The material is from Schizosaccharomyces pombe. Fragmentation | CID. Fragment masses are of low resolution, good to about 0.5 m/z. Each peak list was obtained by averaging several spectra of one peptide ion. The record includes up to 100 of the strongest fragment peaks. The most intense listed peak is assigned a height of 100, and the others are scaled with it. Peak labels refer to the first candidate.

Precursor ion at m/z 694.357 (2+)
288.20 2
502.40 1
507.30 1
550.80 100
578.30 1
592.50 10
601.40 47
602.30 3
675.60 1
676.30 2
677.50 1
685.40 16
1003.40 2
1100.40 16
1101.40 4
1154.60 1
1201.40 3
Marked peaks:
y5 507.30
y10 1003.40
y11 1100.40
y11++ 550.80
y12 1201.40
y12++ 601.40
b3 288.20
b12 1154.60
y12-H2O++ 592.50
precursor-H2O++ 685.40
y11 isotope 1101.40
First choice: SVTPPNDVASSVSK (secure, 99%)
Modifications: none | Molecular formula: C58H98N16O23 | Matched intensity: 95% | Cleavages seen: 5 of 13 | Protein's organism: Schizosaccharomyces pombe